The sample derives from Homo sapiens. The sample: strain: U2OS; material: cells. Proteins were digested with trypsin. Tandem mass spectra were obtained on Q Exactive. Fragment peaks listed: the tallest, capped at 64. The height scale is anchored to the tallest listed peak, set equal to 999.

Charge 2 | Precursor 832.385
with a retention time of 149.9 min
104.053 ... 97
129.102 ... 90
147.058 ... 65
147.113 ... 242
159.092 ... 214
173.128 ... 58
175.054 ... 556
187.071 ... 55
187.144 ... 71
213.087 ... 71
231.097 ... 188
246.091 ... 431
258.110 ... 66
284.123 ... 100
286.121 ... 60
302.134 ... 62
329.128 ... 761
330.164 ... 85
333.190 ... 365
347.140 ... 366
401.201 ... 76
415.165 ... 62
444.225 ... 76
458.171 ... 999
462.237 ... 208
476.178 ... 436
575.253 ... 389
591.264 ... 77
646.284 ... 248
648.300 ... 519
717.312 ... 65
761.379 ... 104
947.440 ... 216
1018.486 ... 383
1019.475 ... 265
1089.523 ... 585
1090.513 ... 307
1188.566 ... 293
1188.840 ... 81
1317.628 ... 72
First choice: (carb)-MATEVAADALGEEWK
P(correct): 90%
PTMs: carbamylation on the N-terminus
Chemical formula: C71H110N18O26S
Monoisotopic mass: 1662.7559 Da
Matched intensity: 90%
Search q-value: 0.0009
From protein: Small ribosomal subunit protein eS6 (RPS6, P62753)
Residues: 32-46
Order not fixed by the main ion series: D8-A9, G11-E12
Ion assignments: 147.113 y1, 333.190 y2, 462.237 y3, 648.300 y5, 761.379 y6, 947.440 y8, 1018.486 y9, 1089.523 y10, 1188.566 y11, 1317.628 y12, 175.054 b1, 246.091 b2, 347.140 b3, 476.178 b4, 575.253 b5, 646.284 b6, 717.312 b7, 129.102 y1-18, 444.225 y3-18, 329.128 b3-18, 458.171 b4-18, 147.058 a1, 187.071 int AD, 213.087 int TE-18, 231.097 int TE, 258.110 int AAD, 284.123 int ATE-18, 302.134 int ATE, 330.164 int TEV, 401.201 int ATEV, 104.053 imm(M), 159.092 imm(W)